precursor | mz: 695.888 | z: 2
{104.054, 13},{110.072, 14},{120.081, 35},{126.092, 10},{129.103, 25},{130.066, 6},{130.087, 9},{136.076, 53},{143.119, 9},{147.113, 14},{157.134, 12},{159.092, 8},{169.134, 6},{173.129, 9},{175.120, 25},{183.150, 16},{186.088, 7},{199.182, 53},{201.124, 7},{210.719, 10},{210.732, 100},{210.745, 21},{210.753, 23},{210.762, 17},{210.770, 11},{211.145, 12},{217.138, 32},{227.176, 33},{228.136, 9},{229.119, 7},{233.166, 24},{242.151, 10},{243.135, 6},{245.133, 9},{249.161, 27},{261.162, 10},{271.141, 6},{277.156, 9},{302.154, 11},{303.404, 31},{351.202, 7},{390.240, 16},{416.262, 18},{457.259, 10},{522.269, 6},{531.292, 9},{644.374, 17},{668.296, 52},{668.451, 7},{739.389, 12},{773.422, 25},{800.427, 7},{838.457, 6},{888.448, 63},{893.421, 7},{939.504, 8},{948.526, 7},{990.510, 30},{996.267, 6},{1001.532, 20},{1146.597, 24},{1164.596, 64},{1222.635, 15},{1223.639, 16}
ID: IIYIDEIDAIGR, secure
Calculated monoisotopic mass: 1389.7504 Da
Explained intensity: 36%
Bonds covered: 8 of 11
From protein: EG:100G10.7 protein (Spg7, O76867)
Residues: 436-447
Observed mass: 1389.761 Da
Order not fixed by the main ion series: A9-G11
Identified fragments: {"136.076": "imm. Y", "175.120": "y1+", "199.182": "a2+", "227.176": "b2+", "242.151": "int(AIG)", "390.240": "b3+", "416.262": "y4+", "531.292": "y5+", "644.374": "y6+", "773.422": "y7+", "888.448": "y8+", "1001.532": "y9+", "1146.597": "y10-H2O+", "1164.596": "y10+"}

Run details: The analysed material came from Drosophila melanogaster. Enzyme used for proteolysis: trypsin. These are HCD spectra.